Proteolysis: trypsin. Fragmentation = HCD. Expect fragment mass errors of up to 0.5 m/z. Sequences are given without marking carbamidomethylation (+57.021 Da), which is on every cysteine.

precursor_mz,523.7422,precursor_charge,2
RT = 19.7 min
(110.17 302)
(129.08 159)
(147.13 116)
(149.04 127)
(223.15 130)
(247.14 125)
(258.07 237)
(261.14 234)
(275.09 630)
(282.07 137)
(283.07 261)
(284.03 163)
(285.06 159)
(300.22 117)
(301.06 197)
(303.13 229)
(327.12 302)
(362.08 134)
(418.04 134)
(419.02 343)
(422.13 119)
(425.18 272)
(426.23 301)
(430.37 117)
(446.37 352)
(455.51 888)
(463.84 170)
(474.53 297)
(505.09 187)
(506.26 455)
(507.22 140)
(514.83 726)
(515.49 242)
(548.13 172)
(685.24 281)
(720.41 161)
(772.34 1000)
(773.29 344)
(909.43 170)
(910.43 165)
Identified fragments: {"147.13": "y1", "261.14": "y3", "548.13": "y6", "685.24": "y7", "772.34": "y8", "909.43": "y9", "455.51": "y9 2+", "275.09": "b2", "362.08": "b3", "422.13": "b8 2+", "129.08": "y1-H2O", "247.14": "a2", "514.83": "prec-H2O 2+", "773.29": "y8 isotope"}
Top candidate: HHSHSAEGGK (secure, 99%)
Theoretical neutral mass: 1045.4690 Da
Explained intensity: 47%
Backbone bonds with an ion: 7 of 9
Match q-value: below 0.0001
Observed mass: 1045.470 Da